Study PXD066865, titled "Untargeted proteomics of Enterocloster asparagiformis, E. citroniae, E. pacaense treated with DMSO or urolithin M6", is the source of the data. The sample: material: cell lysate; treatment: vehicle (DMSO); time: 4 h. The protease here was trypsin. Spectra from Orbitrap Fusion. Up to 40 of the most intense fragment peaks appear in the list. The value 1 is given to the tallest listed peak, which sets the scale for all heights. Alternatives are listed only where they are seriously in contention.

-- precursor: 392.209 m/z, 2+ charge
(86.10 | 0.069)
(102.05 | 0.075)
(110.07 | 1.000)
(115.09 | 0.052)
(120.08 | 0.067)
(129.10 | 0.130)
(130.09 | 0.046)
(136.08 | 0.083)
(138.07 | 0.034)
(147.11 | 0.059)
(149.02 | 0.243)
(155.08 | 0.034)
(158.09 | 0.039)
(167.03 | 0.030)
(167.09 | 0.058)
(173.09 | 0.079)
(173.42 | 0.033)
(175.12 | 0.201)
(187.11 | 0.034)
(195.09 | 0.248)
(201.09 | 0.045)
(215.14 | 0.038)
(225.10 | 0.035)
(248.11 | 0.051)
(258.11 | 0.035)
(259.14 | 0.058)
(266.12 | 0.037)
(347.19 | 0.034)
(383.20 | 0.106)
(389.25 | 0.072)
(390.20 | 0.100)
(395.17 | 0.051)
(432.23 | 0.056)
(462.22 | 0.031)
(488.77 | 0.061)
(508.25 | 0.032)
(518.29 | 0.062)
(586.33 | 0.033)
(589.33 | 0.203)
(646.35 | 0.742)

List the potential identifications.
HGAELTR
Confidence: 99%

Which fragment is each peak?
{"immonium L/I": 86.10, "immonium E": 102.05, "immonium H": 110.07, "y1-NH3": 158.09, "a2": 167.09, "int AE-CO": 173.09, "y1": 175.12, "b2": 195.09, "int AE": 201.09, "int LT": 215.14, "b3-H2O": 248.11, "int GAE": 258.11, "y2-NH3": 259.14, "b3": 266.12, "p-H2O^2": 383.20, "y3": 389.25, "b4": 395.17, "b5": 508.25, "y4": 518.29, "y5": 589.33, "y6": 646.35}

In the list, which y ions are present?
y1, y3, y4, y5 and y6.

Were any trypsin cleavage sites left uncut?
There are none.